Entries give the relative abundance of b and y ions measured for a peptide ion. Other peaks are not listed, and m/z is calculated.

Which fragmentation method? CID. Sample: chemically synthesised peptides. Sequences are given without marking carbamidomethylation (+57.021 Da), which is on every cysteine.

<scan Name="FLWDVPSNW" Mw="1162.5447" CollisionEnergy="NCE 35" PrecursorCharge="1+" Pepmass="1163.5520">
<mz>447.2391 503.2249 562.2660 602.2933 661.3344 717.3203 758.3872 845.4192 903.3995 959.4622 1016.4836</mz>
<relInt>0.01 1.00 0.03 0.08 0.19 0.03 0.02 0.02 0.05 0.11 0.01</relInt>
<label>"b3" "y4" "b4" "y5" "b5" "y6" "b6" "b7" "y7" "b8" "y8"</label>
</scan>

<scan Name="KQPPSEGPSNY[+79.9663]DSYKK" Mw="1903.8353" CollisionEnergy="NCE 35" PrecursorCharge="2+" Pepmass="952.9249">
<mz>411.2112 525.3031 640.3301 667.3409 724.3624 727.7954 734.2930 776.3218 815.8247 824.8481 879.8722 888.8774 908.4472 1181.4874 1238.5089 1380.5468 1454.5835 1467.5787 1551.6364 1630.6421 1648.6891</mz>
<relInt>0.03 0.06 0.01 0.03 0.02 0.03 0.01 0.23 0.21 1.00 0.30 0.11 0.04 0.02 0.10 0.06 0.02 0.01 0.02 0.08 0.13</relInt>
<label>"b8++" "y4" "y5" "b6" "b7" "y12++" "b13++" "y13++" "b14++" "y14++" "b15++" "y15++" "b9" "y9" "y10" "b12" "y12" "b13" "y13" "b14" "y14"</label>
</scan>

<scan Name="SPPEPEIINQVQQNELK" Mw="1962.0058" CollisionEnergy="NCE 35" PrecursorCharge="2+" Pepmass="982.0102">
<mz>389.2395 411.1874 503.2824 550.7884 631.3409 637.2828 663.8724 750.3668 759.3995 776.9201 841.4414 858.4680 863.4509 889.9678 938.4942 986.5266 1100.5695 1105.5524 1204.6208 1213.6536 1326.7375 1332.6794 1455.7802 1460.7380 1552.8330 1574.7809 1681.8755 1703.8235 1778.9283 1816.9076</mz>
<relInt>0.02 0.26 0.10 0.03 0.13 0.08 0.03 0.19 0.35 0.72 0.04 0.27 0.32 1.00 0.61 0.03 0.63 0.10 0.22 0.48 0.17 0.11 0.05 0.06 0.94 0.02 0.10 0.06 0.30 0.05</relInt>
<label>"y3" "b4" "y4" "y9++" "y5" "b6" "y11++" "b7" "y6" "y13++" "y14++" "y7" "b8" "y15++" "y16++" "y8" "y9" "b10" "b11" "y10" "y11" "b12" "y12" "b13" "y13" "b14" "y14" "b15" "y15" "b16"</label>
</scan>

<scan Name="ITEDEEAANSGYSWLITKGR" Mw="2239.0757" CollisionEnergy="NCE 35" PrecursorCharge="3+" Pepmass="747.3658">
<mz>459.2086 461.2831 562.3166 574.3671 588.2512 590.8273 634.3433 687.4512 691.3647 717.2938 726.8834 762.4019 788.3309 826.9232 859.3680 873.5305 891.4445 948.9579 960.5625 973.4109 1004.9786 1013.4792 1033.4893 1060.4429 1064.0031</mz>
<relInt>0.02 0.02 0.01 0.02 0.04 0.04 0.11 0.02 0.24 0.11 0.41 0.32 0.03 0.33 0.05 0.02 0.18 0.37 0.02 0.02 0.11 1.00 0.02 0.01 0.29</relInt>
<label>"b4" "y4" "y9++" "y5" "b5" "y10++" "y11++" "y6" "y12++" "b6" "y13++" "y14++" "b7" "y15++" "b8" "y7" "y16++" "y17++" "y8" "b9" "b18++" "y18++" "b19++" "b10" "y19++"</label>
</scan>

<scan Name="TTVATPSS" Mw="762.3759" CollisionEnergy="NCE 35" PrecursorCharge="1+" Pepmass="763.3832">
<mz>290.1347 302.1711 373.2082 391.1823 462.2195 474.2558 561.2878 571.3086 658.3406</mz>
<relInt>0.39 0.01 0.03 0.20 0.09 1.00 0.08 0.02 0.11</relInt>
<label>"y3" "b3" "b4" "y4" "y5" "b5" "y6" "b6" "b7"</label>
</scan>

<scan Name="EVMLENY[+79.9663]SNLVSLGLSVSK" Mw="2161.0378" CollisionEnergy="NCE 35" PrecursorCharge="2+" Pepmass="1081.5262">
<mz>360.1588 420.2453 445.2713 473.2428 533.3293 590.3508 602.2854 703.4349 716.3284 723.8657 780.8871 790.4669 845.4084 889.5353 901.9504 959.3580 967.4706 1002.6194 1017.0049 1046.3900 1116.6624 1160.4330 1203.6943 1273.5171 1372.5854 1446.7240 1459.6174 1560.7670 1572.7015 1629.7230 1689.8094 1742.8070 1802.8936 1928.9075</mz>
<relInt>0.01 0.11 0.02 0.02 0.02 0.33 0.03 0.14 0.01 0.01 0.01 1.00 0.05 0.32 0.18 0.09 0.13 0.12 0.10 0.05 0.07 0.04 0.26 0.11 0.38 0.10 0.05 0.26 0.08 0.02 0.03 0.06 0.02 0.02</relInt>
<label>"b3" "y4" "y9++" "b4" "y5" "y6" "b5" "y7" "b6" "y13++" "y14++" "y8" "y15++" "y9" "y16++" "b7" "y17++" "y10" "y18++" "b8" "y11" "b9" "y12" "b10" "b11" "y13" "b12" "y14" "b13" "b14" "y15" "b15" "y16" "b17"</label>
</scan>

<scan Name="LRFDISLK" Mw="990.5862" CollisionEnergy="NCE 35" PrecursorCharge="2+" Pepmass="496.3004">
<mz>147.1128 260.1969 270.1924 347.2289 366.7056 417.2609 423.2476 439.7584 460.3130 532.2878 575.3399 645.3719 722.4083 732.4039 845.4880 878.5094</mz>
<relInt>0.08 0.11 0.04 0.09 0.03 0.03 0.02 0.18 0.91 1.00 0.02 0.14 0.10 0.28 0.60 0.01</relInt>
<label>"y1" "y2" "b2" "y3" "b6++" "b3" "b7++" "y7++" "y4" "b4" "y5" "b5" "y6" "b6" "b7" "y7"</label>
</scan>

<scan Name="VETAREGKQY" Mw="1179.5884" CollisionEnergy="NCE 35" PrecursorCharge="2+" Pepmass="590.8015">
<mz>182.0812 229.1183 310.1397 312.6530 330.1660 436.2352 438.2347 476.7460 495.2562 500.2645 541.2673 557.3042 624.2988 686.3468 743.3682 780.3999 851.4370 871.4632 952.4847 1081.5272</mz>
<relInt>0.01 0.12 0.10 0.01 0.02 0.07 0.04 0.54 0.07 1.00 0.13 0.06 0.03 0.09 0.08 0.06 0.07 0.86 0.27 0.01</relInt>
<label>"y1" "b2" "y2" "y5++" "b3" "b8++" "y3" "y8++" "y4" "b9++" "y9++" "b5" "y5" "b6" "b7" "y6" "y7" "b8" "y8" "y9"</label>
</scan>

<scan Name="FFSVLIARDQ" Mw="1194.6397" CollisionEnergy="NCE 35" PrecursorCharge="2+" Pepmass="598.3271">
<mz>262.1034 295.1441 382.1761 407.7427 418.2045 451.2587 467.7791 481.2445 489.2416 525.2925 602.3256 707.4127 715.4097 778.4498 814.4781 901.5101 934.5509 1048.5786 1049.5779</mz>
<relInt>0.15 0.42 0.19 0.04 0.67 0.04 0.10 0.17 1.00 0.48 0.02 0.48 0.79 0.31 0.17 0.92 0.58 0.27 0.35</relInt>
<label>"y2" "b2" "b3" "y7++" "y3" "y8++" "b8++" "b4" "y4" "b9++" "y5" "b6" "y6" "b7" "y7" "y8" "b8" "y9" "b9"</label>
</scan>

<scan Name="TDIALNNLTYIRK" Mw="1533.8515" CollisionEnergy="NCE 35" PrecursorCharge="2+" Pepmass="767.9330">
<mz>303.2139 330.1660 401.2031 416.2980 454.2716 511.2931 514.2871 567.8351 579.3613 603.3537 628.3301 659.8957 680.4090 694.8802 717.4092 742.3730 793.4930 855.4570 907.5359 956.5048 1021.5789 1119.5681 1134.6630 1205.7001 1232.6521 1318.7842 1388.7533</mz>
<relInt>0.09 0.11 0.11 0.07 0.02 0.03 0.09 0.11 0.21 0.32 0.02 1.00 0.32 0.08 0.05 0.07 0.15 0.07 0.23 0.02 0.57 0.03 0.26 0.17 0.03 0.01 0.10</relInt>
<label>"y2" "b3" "b4" "y3" "y7++" "y8++" "b5" "y9++" "y4" "y10++" "b6" "y11++" "y5" "b12++" "y12++" "b7" "y6" "b8" "y7" "b9" "y8" "b10" "y9" "y10" "b11" "y11" "b12"</label>
</scan>

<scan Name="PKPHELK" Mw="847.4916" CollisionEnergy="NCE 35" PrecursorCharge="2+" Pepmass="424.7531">
<mz>147.1128 226.1550 260.1969 376.2267 389.2395 460.2667 589.3093 623.3511 702.3933</mz>
<relInt>0.02 0.25 0.15 0.04 0.04 0.02 0.18 1.00 0.05</relInt>
<label>"y1" "b2" "y2" "y6++" "y3" "b4" "b5" "y5" "b6"</label>
</scan>

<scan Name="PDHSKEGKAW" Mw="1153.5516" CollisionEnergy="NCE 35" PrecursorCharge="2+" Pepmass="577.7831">
<mz>205.0972 213.0870 276.1343 350.1459 403.2138 404.2292 437.1779 440.2196 461.2507 471.7432 475.7382 529.2567 565.2729 590.2933 694.3155 718.3882 751.3369 805.4203 879.4319 942.4792 950.4690</mz>
<relInt>0.12 0.07 0.13 0.07 0.03 0.02 0.08 0.22 0.09 1.00 0.32 0.13 0.11 0.04 0.05 0.08 0.04 0.20 0.16 0.20 0.03</relInt>
<label>"y1" "b2" "y2" "b3" "y7++" "y3" "b4" "b8++" "y4" "y8++" "b9++" "y9++" "b5" "y5" "b6" "y6" "b7" "y7" "b8" "y8" "b9"</label>
</scan>

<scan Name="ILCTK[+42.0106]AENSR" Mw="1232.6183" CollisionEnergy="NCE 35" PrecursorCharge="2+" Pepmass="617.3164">
<mz>227.1754 262.1510 376.1939 387.2061 486.7446 488.2537 504.2324 505.2365 560.7744 576.2736 658.3593 729.3964 746.3792 847.4268 858.4390 972.4819 1007.4575 1059.5139</mz>
<relInt>0.08 0.07 0.14 0.12 0.02 0.04 1.00 0.25 0.15 0.45 0.16 0.09 0.18 0.32 0.08 0.06 0.39 0.03</relInt>
<label>"b2" "y2" "y3" "b3" "b8++" "b4" "y8++" "y4" "y9++" "y5" "b5" "b6" "y6" "y7" "b7" "b8" "y8" "b9"</label>
</scan>